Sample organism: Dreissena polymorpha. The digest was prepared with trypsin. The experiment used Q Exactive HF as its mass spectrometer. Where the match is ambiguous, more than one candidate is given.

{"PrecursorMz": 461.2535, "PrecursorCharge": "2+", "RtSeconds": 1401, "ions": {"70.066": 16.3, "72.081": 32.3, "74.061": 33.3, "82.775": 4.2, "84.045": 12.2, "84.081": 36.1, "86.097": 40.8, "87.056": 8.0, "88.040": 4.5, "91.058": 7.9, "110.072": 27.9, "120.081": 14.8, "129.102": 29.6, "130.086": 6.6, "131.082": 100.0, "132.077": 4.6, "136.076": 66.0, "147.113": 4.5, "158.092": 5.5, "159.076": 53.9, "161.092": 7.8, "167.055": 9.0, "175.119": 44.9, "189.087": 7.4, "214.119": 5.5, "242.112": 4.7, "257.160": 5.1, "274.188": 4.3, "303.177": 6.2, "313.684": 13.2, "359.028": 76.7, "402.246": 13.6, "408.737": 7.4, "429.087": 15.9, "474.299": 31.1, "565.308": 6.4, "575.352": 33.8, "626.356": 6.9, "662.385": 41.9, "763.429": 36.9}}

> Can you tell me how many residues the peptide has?
A total of 9 residues.

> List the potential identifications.
SATSTSIVR [0.99]

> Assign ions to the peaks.
175.119 (y1+), 274.188 (y2+), 474.299 (y4+), 575.352 (y5+), 662.385 (y6+), 763.429 (y7+), 159.076 (b2+), 158.092 (y1-NH3+), 257.160 (y2-NH3+), 408.737 (y8-H2O++), 242.112 (b3-H2O+), 131.082 (a2+), 161.092 (internal-TS-CO), 189.087 (internal-TS), 72.081 (immonium V), 74.061 (immonium T), 86.097 (immonium L/I)

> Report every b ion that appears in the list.
b2.

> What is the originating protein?
SUEL-type lectin domain-containing protein (DPMN_111319, A0A9D4QNP7), residues 71 to 79 (other genes whose proteins hold it: 1).

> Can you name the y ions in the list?
y1, y2, y4, y5, y6 and y7.

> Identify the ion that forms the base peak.
mz=131.082; ion=a2+; description=the first 2 residues (SA), charge 1+, minus CO